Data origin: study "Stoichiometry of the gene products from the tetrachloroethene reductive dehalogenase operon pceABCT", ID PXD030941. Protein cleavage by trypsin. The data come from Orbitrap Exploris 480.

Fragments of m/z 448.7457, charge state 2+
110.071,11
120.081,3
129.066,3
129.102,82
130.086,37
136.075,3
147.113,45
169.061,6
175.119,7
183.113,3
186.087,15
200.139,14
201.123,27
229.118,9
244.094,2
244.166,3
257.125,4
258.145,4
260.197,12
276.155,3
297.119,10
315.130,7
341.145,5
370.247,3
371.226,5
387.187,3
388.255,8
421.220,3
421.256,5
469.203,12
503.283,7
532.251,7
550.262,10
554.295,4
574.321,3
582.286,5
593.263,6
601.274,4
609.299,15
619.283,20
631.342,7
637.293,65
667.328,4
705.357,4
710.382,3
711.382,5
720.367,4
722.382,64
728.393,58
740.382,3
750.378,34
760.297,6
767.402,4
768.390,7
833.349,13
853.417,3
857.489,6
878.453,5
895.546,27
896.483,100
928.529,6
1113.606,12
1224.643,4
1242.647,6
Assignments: 147.113: y1, 260.197: y2, 740.382: y6, 550.262: b4, 637.293: b5, 750.378: b6, 129.102: y1-H2O, 130.086: y1-NH3, 532.251: b4-H2O, 619.283: b5-H2O, 421.220: a3, 609.299: a5, 722.382: a6, 896.483: p, 136.075: imm Y
Interpretation: RYETSLK
Reliability: 0.95
Molecular formula: C39H65N11O13; Calculated monoisotopic mass: 895.4763 Da; Precursor mass error: +0.6 ppm; Cleavages seen: 4 of 6; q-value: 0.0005; Observed mass: 895.477 Da; Specificity: one end was not made by the enzyme; Stretches of unproven order: Y2-T4